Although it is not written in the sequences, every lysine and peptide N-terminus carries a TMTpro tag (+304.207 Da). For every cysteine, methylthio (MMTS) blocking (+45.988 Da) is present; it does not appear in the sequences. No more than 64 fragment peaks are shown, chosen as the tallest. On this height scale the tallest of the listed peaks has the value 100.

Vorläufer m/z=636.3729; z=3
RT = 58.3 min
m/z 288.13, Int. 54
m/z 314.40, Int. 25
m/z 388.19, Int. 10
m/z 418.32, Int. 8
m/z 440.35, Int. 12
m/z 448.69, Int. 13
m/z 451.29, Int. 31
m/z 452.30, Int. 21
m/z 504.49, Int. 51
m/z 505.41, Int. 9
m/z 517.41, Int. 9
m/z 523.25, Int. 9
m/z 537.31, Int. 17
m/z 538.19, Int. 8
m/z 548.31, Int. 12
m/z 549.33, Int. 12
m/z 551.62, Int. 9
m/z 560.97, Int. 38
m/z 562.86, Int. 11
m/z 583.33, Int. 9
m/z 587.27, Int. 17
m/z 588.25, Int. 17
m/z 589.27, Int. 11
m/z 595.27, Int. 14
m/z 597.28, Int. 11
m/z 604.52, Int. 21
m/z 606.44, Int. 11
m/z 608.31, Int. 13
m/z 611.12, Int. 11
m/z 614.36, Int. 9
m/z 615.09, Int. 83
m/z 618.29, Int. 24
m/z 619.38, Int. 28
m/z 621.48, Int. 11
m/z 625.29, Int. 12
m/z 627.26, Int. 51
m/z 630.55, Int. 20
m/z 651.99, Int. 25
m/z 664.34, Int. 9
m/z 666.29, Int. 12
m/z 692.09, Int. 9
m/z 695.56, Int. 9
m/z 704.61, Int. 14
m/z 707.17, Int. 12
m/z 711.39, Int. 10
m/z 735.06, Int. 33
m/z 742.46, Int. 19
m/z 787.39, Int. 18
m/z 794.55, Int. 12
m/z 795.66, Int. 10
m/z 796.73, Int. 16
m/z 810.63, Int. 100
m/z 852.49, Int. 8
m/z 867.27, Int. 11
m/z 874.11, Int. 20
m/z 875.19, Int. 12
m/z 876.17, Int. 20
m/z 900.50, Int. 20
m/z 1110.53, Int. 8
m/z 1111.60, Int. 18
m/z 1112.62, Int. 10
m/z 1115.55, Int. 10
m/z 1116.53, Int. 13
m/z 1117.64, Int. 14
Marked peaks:
288.13,y2
587.27,y5
787.39,y7
900.50,y8
583.33,y10^2
517.41,b2
614.36,b3
742.46,b4
440.35,b5^2
504.49,b6^2
560.97,b7^2
604.52,b8^2
704.61,b10^2
810.63,b12^2
651.99,b9-18^2
630.55,precursor-18^3
Best match: VIPQHQLSISPDIR - secure, 99%
Calculated monoisotopic mass: 1906.0961 Da; Backbone bonds with an ion: 10 of 13; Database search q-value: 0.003; Source protein: Adenylate cyclase type 9 (ADCY9, O60503); Precursor neutral mass: 1906.097 Da; Order not fixed by the main ion series: V1-I2, P11-D12, I13-R14

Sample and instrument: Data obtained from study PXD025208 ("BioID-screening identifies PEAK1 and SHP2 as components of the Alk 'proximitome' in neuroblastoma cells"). The sample analysed here came from Homo sapiens. Streptavidin pull-down of biotinylated proteins, on-bead LysC/trypsin digestion, TMTpro 16-plex labelling, high-pH reversed-phase fractionation into 5 fractions; nanoLC C18 on Orbitrap Fusion Lumos, SPS-MS3 reporter quantitation. Experimental condition: strain: neuroblastoma cell line expressing inducible ALK-BirA*; material: cells; extract: streptavidin pull-down of biotinylated proteins. Proteolysis was carried out with trypsin. For these measurements the instrument was Orbitrap Fusion Lumos and fragmentation was done by CID. Fragments were measured at unit resolution, so match them within 0.5 m/z.